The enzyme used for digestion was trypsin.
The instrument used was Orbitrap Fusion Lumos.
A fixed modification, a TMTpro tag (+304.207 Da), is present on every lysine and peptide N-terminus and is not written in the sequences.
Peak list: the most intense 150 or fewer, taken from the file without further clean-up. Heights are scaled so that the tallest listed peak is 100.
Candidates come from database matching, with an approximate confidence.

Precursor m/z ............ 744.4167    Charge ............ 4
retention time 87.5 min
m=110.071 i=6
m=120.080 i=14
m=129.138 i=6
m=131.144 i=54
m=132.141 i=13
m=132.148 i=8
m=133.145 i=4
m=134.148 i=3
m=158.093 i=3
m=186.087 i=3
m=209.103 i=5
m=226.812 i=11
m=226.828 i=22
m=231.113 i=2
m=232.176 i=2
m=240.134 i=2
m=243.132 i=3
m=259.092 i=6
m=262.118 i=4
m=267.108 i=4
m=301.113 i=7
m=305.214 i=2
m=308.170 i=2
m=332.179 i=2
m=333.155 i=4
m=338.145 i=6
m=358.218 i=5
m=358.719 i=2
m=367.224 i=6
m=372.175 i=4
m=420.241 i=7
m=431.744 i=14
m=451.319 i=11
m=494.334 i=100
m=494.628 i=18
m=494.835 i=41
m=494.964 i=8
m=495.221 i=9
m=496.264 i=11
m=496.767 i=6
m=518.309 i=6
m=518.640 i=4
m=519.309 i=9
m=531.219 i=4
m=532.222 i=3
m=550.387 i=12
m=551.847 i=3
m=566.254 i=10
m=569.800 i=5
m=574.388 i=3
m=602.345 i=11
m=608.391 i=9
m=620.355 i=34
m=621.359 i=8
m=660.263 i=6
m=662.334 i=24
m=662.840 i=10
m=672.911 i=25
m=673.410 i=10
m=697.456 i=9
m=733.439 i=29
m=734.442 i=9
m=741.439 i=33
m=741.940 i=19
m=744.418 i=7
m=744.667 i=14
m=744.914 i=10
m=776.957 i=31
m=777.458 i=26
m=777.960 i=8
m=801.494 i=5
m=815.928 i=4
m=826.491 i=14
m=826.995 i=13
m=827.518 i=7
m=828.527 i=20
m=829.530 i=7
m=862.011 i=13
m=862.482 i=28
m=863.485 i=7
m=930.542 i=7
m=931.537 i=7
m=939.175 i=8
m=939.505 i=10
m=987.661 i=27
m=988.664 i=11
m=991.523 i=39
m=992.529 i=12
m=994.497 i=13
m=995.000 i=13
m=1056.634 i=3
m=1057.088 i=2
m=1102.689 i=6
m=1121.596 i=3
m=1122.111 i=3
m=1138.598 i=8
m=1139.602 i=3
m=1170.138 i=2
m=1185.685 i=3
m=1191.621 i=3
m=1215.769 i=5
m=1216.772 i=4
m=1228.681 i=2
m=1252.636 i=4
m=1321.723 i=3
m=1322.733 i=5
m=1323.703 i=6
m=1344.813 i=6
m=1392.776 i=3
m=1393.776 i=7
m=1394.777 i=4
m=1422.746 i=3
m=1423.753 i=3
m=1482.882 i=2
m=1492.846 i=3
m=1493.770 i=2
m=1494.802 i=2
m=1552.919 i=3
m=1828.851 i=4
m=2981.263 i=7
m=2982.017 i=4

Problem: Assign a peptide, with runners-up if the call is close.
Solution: DVTIEEFNAVAHELDPIVAKR
Confidence: confident, 99%
Also possible: none

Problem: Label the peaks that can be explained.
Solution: 494.334 y6^2+, 131.144 reporter ion, 494.835 y6^2+ iso1, 991.523 b6, 620.355 b3, 741.439 y10^2+, 776.957 y11^2+, 733.439 b4, 862.482 b5, 987.661 y6, 777.458 y11^2+ iso1, 672.911 y9^2+, 741.940 y10^2+ iso1, 494.628 y10^3+, 120.080 imm(F), 826.491 y12^2+, 744.667 precursor^4+ iso1, 132.141 reporter ion, 994.497 b15^2+, 826.995 y12^2+ iso1, 995.000 b15^2+ iso1, 862.011 y13^2+, 992.529 b6 iso1, 988.664 y6 iso1, 602.345 b3-H2O, 673.410 y9^2+ iso1, 744.914 precursor^4+ iso2, 608.391 y8^2+, 495.221 int. HELD, 519.309 b2, 734.442 b4 iso1, 132.148 reporter ion, 494.964 y10^3+ iso1, 777.960 y11^2+ iso2, 1138.598 b7, 621.359 b3 iso1, 420.241 b1, 863.485 b5 iso1, 744.418 precursor^4+, 129.138 reporter ion, 1102.689 y7, 259.092 int. EE, 1344.813 y9, 338.145 int. AHE, 110.071 imm(H), 518.309 y11^3+, 1215.769 y8, 209.103 int. AH, 815.928 b12^2+, 262.118 int. FN, 267.108 int. HE, 1252.636 b8, 133.145 reporter ion, 333.155 int. FNA, 518.640 y11^3+ iso1, 1216.772 y8 iso1, 372.175 int. IEE, 134.148 reporter ion, 1422.746 b10, 1552.919 y11, 551.847 y7^2+, 186.087 int. NA, 243.132 int. IE, 1139.602 b7 iso1, 158.093 y1-NH3, 1423.753 b10 iso1, 1121.596 y17^2+, 308.170 int. VAH, 1493.770 b11, 1228.681 y19^2+, 1057.088 y16^2+, 305.214 cleaved tag

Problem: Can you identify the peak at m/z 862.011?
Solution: That peak, m/z 862.011, is y13^2+: the last 13 residues (AVAHELDPIVAKR), charge 2+.